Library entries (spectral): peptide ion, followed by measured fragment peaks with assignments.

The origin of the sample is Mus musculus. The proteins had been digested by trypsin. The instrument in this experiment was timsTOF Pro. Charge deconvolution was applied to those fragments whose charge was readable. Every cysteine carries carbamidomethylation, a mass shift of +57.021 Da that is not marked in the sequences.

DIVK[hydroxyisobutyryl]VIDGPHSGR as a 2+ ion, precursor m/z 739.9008
542.3146 5 b4+
610.3052 7 y6+
641.3804 3 b5+
725.3303 5 y7+
838.4127 9 y8+
937.4814 6 y9+
1151.6150 5 y10+
1250.6864 4 y11+
1460.7852 3
1478.7922 100 p+
Assignment confidence: 90%

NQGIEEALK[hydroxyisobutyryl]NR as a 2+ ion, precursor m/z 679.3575
243.1075 2 b2+
289.1592 2 y2+
300.1290 3 b3+
385.2187 2 a4+
413.2168 4 b4+
503.2931 5 y3+
514.2855 1
524.2425 2 b5-H2O+
525.2316 1 b5-NH3+
542.2535 3 b5+
613.3309 1 y10-H2O++
616.3750 3 y4+
618.3586 3
650.3513 1
671.3069 1 b6+
687.4142 9 y5+
725.3205 2 b7-NH3+
742.3429 1 b7+
816.4612 10 y6+
846.4695 3
927.4864 2 y7-H2O+
945.5016 23 y7+
947.4963 1
1058.5842 4 y8+
1115.6069 19 y9+
1147.5929 13
1206.6464 1
1227.6564 2
1243.6642 3 y10+
1252.7203 4
1253.6425 3
1260.6912 3
1322.6823 4
1324.6586 2
1341.7074 13
1357.7148 100 p+
Assignment confidence: 90%

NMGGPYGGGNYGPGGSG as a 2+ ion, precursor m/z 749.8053
218.1191 4
241.1310 2
269.1167 3
269.1608 3
277.1175 4 y4+
303.1113 4 b3+
310.1451 2
356.1597 7 y5-H2O+
360.1370 6 b4+
374.1671 44 y5+
401.7270 2
413.1772 3 y6-H2O+
431.1883 80 y6+
440.1566 2 b5-NH3+
441.1636 4
443.0944 3
473.1752 4
481.1917 3
498.1934 3
506.2045 2
507.2095 2
527.9188 3
535.7137 3
540.2156 4
554.7180 3
556.2814 3
575.2227 4
592.2571 11 a6+
594.2515 39 y7+
606.2438 8
618.2585 12
620.2532 41 b6+
625.7789 6
635.3342 7
642.2863 4
660.2511 14 b7-NH3+
677.2703 14 b7+
695.2347 5
699.3015 6
708.2972 24 y8+
714.4979 5
717.2734 11 b8-NH3+
733.1840 6
751.8436 8
765.3170 29 y9+
791.3128 5 b9+
792.3172 5
804.8778 3
805.3225 4 y10-NH3+
822.3396 39 y10+
840.5551 5
861.3420 4 y11-H2O+
862.3450 9 y11-NH3+
863.3330 3
879.3625 54 y11+
888.3321 8 b10-NH3+
905.3586 37 b10+
914.9442 3
922.3820 3
977.4367 2
994.3631 3
1003.4299 2
1017.9910 2
1036.3845 2
1037.4500 3
1041.4315 3
1042.4220 6 y12+
1050.3947 26 b11-H2O+
1068.4230 62 b11+
1091.4550 4
1107.4252 6 b12-H2O+
1108.4102 7 b12-NH3+
1110.4218 6
1122.4822 7
1124.4108 4
1125.4431 61 b12+
1127.4598 4
1139.4692 9 y13+
1178.4829 8 y14-H2O+
1181.4755 2
1183.4790 2
1196.4919 4 y14+
1205.4473 46
1235.5127 6 y15-H2O+
1254.5178 2
1262.4941 14 b14-NH3+
1279.5179 53 b14+
1295.6901 3
1320.5305 13
1336.5337 42 b15+
1378.5642 9
1391.5417 6
1405.5615 19 b16-H2O+
1423.5778 12 b16+
1424.6949 2
1463.5713 14
1480.5939 100
1483.5936 35
1497.7074 31
1498.4819 4
Assignment confidence: 99%